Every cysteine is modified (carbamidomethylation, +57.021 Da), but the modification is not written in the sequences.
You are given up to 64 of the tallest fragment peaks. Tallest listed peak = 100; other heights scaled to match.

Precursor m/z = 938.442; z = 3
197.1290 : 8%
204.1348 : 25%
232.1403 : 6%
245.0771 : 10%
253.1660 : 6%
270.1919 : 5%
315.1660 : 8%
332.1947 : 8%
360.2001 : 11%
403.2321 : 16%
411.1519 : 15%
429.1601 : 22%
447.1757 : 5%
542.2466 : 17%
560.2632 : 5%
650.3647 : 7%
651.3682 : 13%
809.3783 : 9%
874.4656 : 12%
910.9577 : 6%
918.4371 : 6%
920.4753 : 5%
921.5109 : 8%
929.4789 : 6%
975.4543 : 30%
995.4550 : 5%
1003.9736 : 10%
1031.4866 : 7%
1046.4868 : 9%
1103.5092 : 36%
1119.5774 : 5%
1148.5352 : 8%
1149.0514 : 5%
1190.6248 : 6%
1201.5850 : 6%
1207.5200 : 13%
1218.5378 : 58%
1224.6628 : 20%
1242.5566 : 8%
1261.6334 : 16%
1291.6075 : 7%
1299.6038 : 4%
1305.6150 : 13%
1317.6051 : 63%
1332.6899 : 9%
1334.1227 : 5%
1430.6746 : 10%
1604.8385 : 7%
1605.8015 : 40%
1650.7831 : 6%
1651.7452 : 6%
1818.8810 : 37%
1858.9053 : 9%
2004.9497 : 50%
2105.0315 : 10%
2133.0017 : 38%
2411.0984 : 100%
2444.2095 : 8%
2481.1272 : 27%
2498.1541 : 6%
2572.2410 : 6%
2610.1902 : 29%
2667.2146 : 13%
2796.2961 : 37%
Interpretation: [-17.0265]-QEEGTRPARPLPYQPDADGAYDAQGK
Est. probability: 90%
Lower-ranked matches: n/a
Modified residues: cyclisation to pyroglutamate on the N-terminus
Molecular formula: C121H181N35O43
Calculated monoisotopic mass: 2812.3052 Da
Intensity explained: 39%
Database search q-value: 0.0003
Protein match: phospholipase C (plcN2, A0ABY3YY99)
Position in protein: 519-544
Precursor neutral mass: 2812.304 Da
Assigned peaks: 204.1348 y2, 315.1660 y3-NH3, 332.1947 y3, 403.2321 y4, 809.3783 y8, 995.4550 y10, 1031.4866 b19++, 1148.5352 b21++, 1201.5850 b11-NH3, 1207.5200 y12, 1305.6150 b24++, 1334.1227 b25++, 1818.8810 b16, 2004.9497 b18, 2133.0017 b20, 2411.0984 b22, 2444.2095 y23, 2610.1902 b24, 2667.2146 b25

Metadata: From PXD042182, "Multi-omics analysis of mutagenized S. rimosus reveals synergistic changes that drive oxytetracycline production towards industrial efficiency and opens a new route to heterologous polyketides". Organism(s): Streptomyces rimosus subsp. rimosus. Experimental condition: material: cells. Proteins were cut into peptides with trypsin. These spectra were measured on Q Exactive HF. Fragment m/z values are singly charged equivalents where a charge could be assigned, and as recorded otherwise.